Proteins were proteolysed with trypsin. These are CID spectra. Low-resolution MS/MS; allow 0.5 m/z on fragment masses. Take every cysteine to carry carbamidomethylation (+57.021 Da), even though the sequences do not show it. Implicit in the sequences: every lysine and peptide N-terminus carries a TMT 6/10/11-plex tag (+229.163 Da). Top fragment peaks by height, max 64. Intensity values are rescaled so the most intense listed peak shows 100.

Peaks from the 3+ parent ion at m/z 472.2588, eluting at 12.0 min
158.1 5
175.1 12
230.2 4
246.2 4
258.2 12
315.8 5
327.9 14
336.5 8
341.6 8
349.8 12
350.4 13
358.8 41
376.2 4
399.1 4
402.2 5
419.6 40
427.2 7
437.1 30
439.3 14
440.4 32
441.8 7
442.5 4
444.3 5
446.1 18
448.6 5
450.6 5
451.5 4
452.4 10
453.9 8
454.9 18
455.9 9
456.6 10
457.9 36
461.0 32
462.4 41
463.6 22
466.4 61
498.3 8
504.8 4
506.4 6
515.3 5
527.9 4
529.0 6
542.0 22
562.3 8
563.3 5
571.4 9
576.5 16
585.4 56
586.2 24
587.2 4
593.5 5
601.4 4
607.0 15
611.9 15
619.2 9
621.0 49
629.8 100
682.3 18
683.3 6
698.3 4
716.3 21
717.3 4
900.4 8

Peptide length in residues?
Length: 12 residues.

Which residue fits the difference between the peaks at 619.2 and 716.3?
Subtraction gives 97.1, which matches the residue mass of proline (P) (97.1).

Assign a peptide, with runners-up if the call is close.
ERPSPGTGASAR (99%)

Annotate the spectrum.
b2^2 at 258.2, b1 or y8^2 at 358.8, y9^2 at 402.2, b6^2 at 427.2, y10^2 at 450.6, y5 at 461.0, precursor-18^3 at 466.4, b9^2 at 542.0, b10^2 at 585.4, y7 at 619.2, b11^2 at 621.0, y8 at 716.3, y8 isotope at 717.3

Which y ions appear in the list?
y5, y7, y8, y9 and y10.

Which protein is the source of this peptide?
OTU domain-containing protein 7A (Otud7a, Q8R554), residues 728 to 739.

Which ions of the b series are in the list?
b2, b6, b9, b10 and b11.

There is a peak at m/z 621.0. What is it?
Identity of m/z 621.0: b11^2 - the first 11 residues (ERPSPGTGASA), charge 2+.